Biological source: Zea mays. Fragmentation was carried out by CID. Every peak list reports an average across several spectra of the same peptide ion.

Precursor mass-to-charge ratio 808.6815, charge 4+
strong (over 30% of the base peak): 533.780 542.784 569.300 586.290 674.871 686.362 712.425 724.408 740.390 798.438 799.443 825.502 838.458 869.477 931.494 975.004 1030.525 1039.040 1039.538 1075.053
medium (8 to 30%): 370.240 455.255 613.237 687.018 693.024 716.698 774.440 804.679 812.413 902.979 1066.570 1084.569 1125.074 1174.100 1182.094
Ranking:
1. LAGGVGMVLANTAQSGEEVVADSHLLPAVAVGAK: 90%
Elemental formula: C140H235N39O46S | Matched intensity: 72% | Cleavages seen: 15 of 33
Ions assigned: {"455.26": "b6", "586.29": "b7", "674.87": "y14²⁺", "693.02": "y21³⁺", "712.43": "y8", "716.70": "y22³⁺", "724.41": "y15²⁺", "798.44": "b9", "799.44": "b9+i", "825.50": "y9", "838.46": "y17²⁺", "869.48": "b10", "902.98": "y18²⁺", "931.49": "y19²⁺", "975.00": "y20²⁺", "1030.53": "y21-NH3²⁺", "1039.04": "y21²⁺", "1039.54": "y21²⁺+i", "1066.57": "b12-H2O", "1084.57": "b12", "1125.07": "y23²⁺", "1182.09": "y24²⁺"}